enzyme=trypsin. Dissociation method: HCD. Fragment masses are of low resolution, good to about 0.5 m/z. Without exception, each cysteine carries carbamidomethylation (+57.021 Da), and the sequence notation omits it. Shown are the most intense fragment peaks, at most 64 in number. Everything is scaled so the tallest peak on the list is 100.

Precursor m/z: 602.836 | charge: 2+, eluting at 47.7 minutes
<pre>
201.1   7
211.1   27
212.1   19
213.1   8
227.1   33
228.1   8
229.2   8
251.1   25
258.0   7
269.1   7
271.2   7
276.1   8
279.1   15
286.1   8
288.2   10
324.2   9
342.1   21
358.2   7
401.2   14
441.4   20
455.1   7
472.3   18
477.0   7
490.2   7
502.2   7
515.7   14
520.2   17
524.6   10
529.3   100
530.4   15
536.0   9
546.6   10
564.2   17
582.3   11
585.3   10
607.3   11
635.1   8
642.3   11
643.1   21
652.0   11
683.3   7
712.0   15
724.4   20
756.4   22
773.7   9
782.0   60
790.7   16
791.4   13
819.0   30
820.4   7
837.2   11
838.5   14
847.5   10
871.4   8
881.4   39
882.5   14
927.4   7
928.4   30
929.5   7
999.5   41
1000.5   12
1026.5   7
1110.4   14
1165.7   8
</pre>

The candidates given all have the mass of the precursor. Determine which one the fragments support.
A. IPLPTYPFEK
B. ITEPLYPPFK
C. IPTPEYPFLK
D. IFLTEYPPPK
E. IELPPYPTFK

A: IPLPTYPFEK.

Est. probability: 99%
Annotated peaks: 276.1 y2, 520.2 y4, 683.3 y5, 342.1 y5++, 881.4 y7, 441.4 y7++, 211.1 b2, 324.2 b3, 258.0 y2-H2O, 502.2 y4-H2O, 882.5 y7 isotope